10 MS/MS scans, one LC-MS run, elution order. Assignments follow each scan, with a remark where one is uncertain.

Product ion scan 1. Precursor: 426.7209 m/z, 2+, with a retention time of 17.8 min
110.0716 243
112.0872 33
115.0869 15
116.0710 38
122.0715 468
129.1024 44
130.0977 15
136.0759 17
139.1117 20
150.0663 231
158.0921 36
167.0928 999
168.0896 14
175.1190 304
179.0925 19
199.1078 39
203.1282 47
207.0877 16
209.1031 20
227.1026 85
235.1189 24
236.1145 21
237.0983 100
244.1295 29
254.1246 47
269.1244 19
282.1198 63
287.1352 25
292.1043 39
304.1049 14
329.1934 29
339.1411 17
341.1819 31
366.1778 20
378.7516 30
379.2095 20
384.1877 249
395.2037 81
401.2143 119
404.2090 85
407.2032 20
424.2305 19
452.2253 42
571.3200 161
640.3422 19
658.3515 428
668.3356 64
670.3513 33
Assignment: H(cam)SGIPER, toss-up; (cam)-HSGIPER, long shot
From protein: Immmunoglobulin lambda light chain variable region (IGL, A0A0A1E4U0)
Neutral mass: 851.427 Da
Fragment matches (top candidate):
ion	m/z
imm. H	110.07
imm. R-NH3	112.09
y1-NH3+	158.09
a1+	167.09
y1+	175.12
int(PE-CO)	199.11
int(PE)	227.10
a2+	254.12
b2+	282.12
y2-NH3+	287.14
b3+	339.14
y3-NH3+	384.19
y3+	401.21
a4+	424.23
b4+	452.23
y5+	571.32
y6-H2O+	640.34
y6+	658.35

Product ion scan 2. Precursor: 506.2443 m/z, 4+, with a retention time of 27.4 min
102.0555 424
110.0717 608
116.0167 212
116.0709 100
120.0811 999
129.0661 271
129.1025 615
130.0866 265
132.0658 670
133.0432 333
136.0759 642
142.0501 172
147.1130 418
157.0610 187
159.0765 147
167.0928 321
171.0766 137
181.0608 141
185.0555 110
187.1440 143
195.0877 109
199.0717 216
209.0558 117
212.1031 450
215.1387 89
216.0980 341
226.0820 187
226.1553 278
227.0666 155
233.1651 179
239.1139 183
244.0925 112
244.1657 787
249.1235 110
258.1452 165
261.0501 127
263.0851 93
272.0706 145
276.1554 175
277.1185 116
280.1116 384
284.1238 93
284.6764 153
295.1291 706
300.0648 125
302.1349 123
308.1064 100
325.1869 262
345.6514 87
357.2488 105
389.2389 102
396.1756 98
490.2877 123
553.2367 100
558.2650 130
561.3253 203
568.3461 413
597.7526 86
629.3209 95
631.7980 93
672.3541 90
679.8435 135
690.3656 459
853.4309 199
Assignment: NEC(cam)FLTHKDDH(cam)PNLPK, long shot; NEC(cam)FLTH(cam)KDDHPNLPK, long shot; NEC(cam)FLTHK(cam)DDHPNLPK, long shot
Neutral mass: 2020.948 Da
Fragment matches (top candidate):
ion	m/z
imm. E	102.06
imm. H	110.07
imm. F	120.08
y1-H2O+	129.10
y1-NH3+	130.09
imm. C(cam)	133.04
y1+	147.11
a2+	216.10
b2-H2O+	226.08
y2-H2O+	226.16
b2-NH3+	227.07
b2+	244.09
y2+	244.17
y5++	284.68
int(PNL)	325.19
y3+	357.25
int(KDDH(cam))	553.24
y5+	568.35
y10++	629.32
y11++	679.84

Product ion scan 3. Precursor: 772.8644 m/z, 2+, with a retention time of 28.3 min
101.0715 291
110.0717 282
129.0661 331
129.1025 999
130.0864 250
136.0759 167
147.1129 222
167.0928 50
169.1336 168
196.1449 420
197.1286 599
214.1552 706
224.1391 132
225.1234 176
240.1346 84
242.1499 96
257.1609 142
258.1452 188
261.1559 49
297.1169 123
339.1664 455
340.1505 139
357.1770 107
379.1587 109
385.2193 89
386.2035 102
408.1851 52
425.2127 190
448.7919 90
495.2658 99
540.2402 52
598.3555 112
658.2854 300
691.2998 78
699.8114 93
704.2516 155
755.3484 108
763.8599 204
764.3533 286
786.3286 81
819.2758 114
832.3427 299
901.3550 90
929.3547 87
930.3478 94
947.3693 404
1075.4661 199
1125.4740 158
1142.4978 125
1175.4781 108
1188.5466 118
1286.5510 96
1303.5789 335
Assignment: QIDLKDYEDQQK with a sodium ion in place of a proton (+21.982 Da); the site is not settled, very likely
Neutral mass: 1543.714 Da
Fragment matches:
ion	m/z
a1+	101.07
y1-H2O+	129.10
y1-NH3+	130.09
imm. Y	136.08
y1+	147.11
a2+	214.16
b2-H2O+	224.14
b2-NH3+	225.12
b2+	242.15
y2-H2O+	257.16
y2-NH3+	258.15
b3-H2O+	339.17
b3-NH3+	340.15
b3+	357.18
y3-H2O+	385.22
y3-NH3+	386.20
y4+	540.24
b5+	598.36
b11-NH3++	691.30
b11++	699.81
precursor-H2O++	763.86
precursor-NH3++	764.35
y6+	832.34
y7-H2O+	929.35
y7-NH3+	930.35
y7+	947.37
y8+	1075.47
b9-NH3+	1125.47
b9+	1142.50
y9+	1188.55
y10-NH3+	1286.55
y10+	1303.58

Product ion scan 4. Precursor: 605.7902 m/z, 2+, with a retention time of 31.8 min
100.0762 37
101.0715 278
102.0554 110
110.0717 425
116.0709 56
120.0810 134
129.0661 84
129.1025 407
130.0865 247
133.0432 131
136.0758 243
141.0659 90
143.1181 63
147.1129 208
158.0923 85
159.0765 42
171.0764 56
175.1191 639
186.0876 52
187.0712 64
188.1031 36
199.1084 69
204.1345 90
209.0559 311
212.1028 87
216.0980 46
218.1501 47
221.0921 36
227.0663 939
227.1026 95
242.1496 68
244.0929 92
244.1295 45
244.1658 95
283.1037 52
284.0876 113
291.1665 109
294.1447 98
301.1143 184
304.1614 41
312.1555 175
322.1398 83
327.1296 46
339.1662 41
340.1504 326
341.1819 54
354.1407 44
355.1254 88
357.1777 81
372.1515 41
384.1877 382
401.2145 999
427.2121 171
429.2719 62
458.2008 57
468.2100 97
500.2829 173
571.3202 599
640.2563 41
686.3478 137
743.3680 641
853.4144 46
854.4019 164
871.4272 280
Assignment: ED(-h2o)LQGDAVPER, toss-up; E(-h2o)DLQGDAVPER, long shot
Neutral mass: 1209.566 Da
Fragment matches (top candidate):
ion	m/z
imm. Q	101.07
a1+	102.06
y1-NH3+	158.09
int(DA-CO)	159.08
y1+	175.12
int(QG)	186.09
int(DA)	187.07
int(PE-CO)	199.11
b2-H2O+	209.06
b2+	227.07
int(PE)	227.10
int(LQ)	242.15
int(GDA)	244.09
int(QGD)	301.11
y2+	304.16
a3+	312.16
b3-H2O+	322.14
int(D(-h2o)LQ)	339.17
b3+	340.15
int(QGDA)	372.15
y3-NH3+	384.19
y3+	401.21
y8-H2O++	427.21
b4+	468.21
y4+	500.28
y5+	571.32
b6+	640.26
y6+	686.35
y7+	743.37
y8-H2O+	853.41
y8-NH3+	854.40
y8+	871.43

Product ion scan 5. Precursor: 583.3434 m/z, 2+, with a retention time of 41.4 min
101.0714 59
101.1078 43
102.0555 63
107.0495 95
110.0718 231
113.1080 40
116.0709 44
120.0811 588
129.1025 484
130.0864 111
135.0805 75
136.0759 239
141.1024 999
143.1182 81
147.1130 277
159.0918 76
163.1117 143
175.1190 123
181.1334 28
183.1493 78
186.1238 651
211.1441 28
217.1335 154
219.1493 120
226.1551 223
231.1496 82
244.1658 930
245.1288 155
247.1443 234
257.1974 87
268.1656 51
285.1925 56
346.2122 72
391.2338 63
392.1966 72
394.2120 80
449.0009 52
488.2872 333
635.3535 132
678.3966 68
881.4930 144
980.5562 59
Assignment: (cam)-KVFVFPFPK, toss-up; K(cam)VFVFPFPK, long shot
From protein: Fetuin B (FETUB, F6RRV1)
Neutral mass: 1164.672 Da
Fragment matches (top candidate):
ion	m/z
imm. K	101.11
imm. F	120.08
y1-H2O+	129.10
y1-NH3+	130.09
y1+	147.11
b1+	186.12
int(FP-CO)	217.13
int(VF-CO)	219.15
y2-H2O+	226.16
y2+	244.17
int(FP)	245.13
int(VF)	247.14
a2+	257.20
b2-NH3+	268.17
b2+	285.19
int(VFV)	346.21
y3+	391.23
int(FPF)	392.20
int(FVF)	394.21
y4+	488.29
y5+	635.35
b5+	678.40
y7+	881.49
y8+	980.56

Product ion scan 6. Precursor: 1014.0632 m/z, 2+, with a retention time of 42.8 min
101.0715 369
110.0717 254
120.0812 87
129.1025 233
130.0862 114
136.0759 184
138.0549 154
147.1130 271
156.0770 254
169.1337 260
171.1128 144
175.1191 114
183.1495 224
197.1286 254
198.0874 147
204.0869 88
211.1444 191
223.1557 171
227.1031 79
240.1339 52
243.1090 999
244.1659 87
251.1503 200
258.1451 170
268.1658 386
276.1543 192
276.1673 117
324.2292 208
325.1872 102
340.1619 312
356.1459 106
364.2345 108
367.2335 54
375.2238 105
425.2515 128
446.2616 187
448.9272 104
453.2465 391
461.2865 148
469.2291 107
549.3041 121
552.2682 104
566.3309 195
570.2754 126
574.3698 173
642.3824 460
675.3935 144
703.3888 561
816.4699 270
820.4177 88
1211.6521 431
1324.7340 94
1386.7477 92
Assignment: (cam)-ANPILHIPEELTPVAVEK, likely
Neutral mass: 2026.112 Da
Fragment matches:
ion	m/z
a1+	101.07
imm. H	110.07
y1-H2O+	129.10
y1-NH3+	130.09
y1+	147.11
int(PV-CO)	169.13
int(VA)	171.11
int(PI-CO)	183.15
int(PV)	197.13
int(PI)	211.14
int(LH-CO)	223.16
int(PE)	227.10
b2+	243.11
int(LH)	251.15
y2-H2O+	258.15
int(PVA)	268.17
y2+	276.15
int(PIL)	324.23
int(NPI)	325.19
b3+	340.16
int(PEE)	356.15
int(ILH)	364.23
int(PVAV)	367.23
y3+	375.22
a4+	425.25
y4+	446.26
b4+	453.25
int(PILH)	461.29
int(IPEE)	469.23
b5-NH3+	549.30
b5+	566.33
int(PEELT)	570.28
int(PILHI)	574.37
y6+	642.38
a6+	675.39
b6+	703.39
b7+	816.47
y11+	1211.65
y12+	1324.73

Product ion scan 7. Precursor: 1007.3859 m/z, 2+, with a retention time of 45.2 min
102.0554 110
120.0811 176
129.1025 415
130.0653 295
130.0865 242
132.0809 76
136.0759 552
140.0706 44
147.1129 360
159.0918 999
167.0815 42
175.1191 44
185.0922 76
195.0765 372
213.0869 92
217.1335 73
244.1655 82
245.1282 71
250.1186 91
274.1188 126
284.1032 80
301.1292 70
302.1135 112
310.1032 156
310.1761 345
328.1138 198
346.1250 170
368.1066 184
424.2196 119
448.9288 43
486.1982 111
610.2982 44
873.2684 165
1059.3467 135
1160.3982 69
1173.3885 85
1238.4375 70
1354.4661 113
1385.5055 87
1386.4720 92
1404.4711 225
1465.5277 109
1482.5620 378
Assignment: ETDWPFC(cam)SDEDWNYK with a sodium ion in place of a proton (+21.982 Da) (unlocalised), very likely
From protein: Fibrinogen alpha chain (FGA, A0A3Q2HTG2)
Neutral mass: 2012.757 Da
Fragment matches:
ion	m/z
a1+	102.06
imm. F	120.08
y1-H2O+	129.10
y1-NH3+	130.09
imm. Y	136.08
y1+	147.11
imm. W	159.09
b2-H2O+	213.09
int(PF-CO)	217.13
int(PF)	245.13
int(DW-CO)	274.12
int(WN)	301.13
int(DW)	302.11
y2+	310.18
b3-H2O+	328.11
b3+	346.13
y3+	424.22
y4+	610.30
b9+	1160.40
y9+	1238.44
y10+	1385.51
b11+	1404.47
y11-NH3+	1465.53
y11+	1482.56

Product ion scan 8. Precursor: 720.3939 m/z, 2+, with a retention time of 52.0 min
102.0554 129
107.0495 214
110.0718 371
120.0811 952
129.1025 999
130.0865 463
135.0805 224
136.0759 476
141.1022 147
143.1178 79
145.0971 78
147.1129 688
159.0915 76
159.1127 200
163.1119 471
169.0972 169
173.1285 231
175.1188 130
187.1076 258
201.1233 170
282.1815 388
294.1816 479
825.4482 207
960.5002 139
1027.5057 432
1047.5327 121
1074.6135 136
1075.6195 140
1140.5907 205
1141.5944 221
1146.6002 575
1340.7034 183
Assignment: VSLLSDLLPADFK and a sodium ion in place of a proton (+21.982 Da), position not fixed by the fragments, very likely
Neutral mass: 1438.773 Da
Fragment matches:
ion	m/z
imm. F	120.08
y1-H2O+	129.10
y1-NH3+	130.09
y1+	147.11
a2+	159.11
b2-H2O+	169.10
int(SL-CO)	173.13
b2+	187.11
int(SL)	201.12
b3-H2O+	282.18
y2+	294.18
y7+	825.45
y9+	1027.51
y10+	1140.59
y10+ M+1	1141.59
b11+	1146.60
y12+	1340.70

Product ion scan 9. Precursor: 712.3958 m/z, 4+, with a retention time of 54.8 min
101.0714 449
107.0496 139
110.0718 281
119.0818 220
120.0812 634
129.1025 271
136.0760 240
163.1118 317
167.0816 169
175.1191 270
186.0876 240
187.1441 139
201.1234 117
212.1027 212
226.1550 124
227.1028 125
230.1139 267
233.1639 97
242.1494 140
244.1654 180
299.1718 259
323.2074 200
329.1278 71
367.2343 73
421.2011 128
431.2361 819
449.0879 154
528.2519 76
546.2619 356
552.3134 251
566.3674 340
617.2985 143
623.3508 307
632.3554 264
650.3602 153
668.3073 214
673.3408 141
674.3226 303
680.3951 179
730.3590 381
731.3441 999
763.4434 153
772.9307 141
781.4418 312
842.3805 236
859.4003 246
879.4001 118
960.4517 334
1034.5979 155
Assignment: LDGHKVLSALQTIQGLLVTQGGAN(deam)GQAR, near certain
Elemental formula: C122H208N38O40
Intensity explained: 59%
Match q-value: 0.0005
From protein: Angiotensinogen (AGT, F6W4R2)
Neutral mass: 2845.554 Da
Fragment matches:
ion	m/z
imm. Q	101.07
imm. H	110.07
y1+	175.12
int(QG)	186.09
a2+	201.12
b4++	212.10
int(QT)	230.11
int(LQ)	242.15
int(IQG)	299.17
y4+	431.24
y5+	546.26
y6+	617.30
b12-H2O++	623.35
b12++	632.36
b6+	650.36
y7+	674.32
y8+	731.34
b7+	763.44
b15-NH3++	772.93
b15++	781.44
y9-NH3+	842.38
y9+	859.40
y10+	960.45
b10+	1034.60

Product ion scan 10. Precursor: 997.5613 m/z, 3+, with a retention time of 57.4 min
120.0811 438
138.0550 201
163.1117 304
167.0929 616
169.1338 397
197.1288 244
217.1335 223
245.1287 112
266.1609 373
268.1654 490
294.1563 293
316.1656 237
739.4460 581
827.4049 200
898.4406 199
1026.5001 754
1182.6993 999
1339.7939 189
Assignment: H(cam)VSLEGFAQPVAVFLGVPFAKPPLGSLR, long shot; (cam)-HVSLEGFAQPVAVFLGVPFAKPPLGSLR, long shot
Neutral mass: 2989.662 Da
Fragment matches (top candidate):
ion	m/z
imm. F	120.08
a1+	167.09
int(PV-CO)	169.13
int(PV)	197.13
int(PF-CO)	217.13
int(PF)	245.13
a2+	266.16
int(PVA)	268.17
b2+	294.16
int(PFA)	316.17
y7+	739.45
b7+	827.40
b8+	898.44
b9+	1026.50
y11+	1182.70

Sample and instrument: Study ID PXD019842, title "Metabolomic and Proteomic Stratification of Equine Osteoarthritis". Species of origin: Equus caballus. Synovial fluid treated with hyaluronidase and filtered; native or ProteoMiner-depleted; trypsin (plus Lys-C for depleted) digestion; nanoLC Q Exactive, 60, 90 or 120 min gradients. Conditions of this sample: material: synovial fluid; extract: native (no depletion). Enzyme: trypsin. Acquisition instrument: Q Exactive.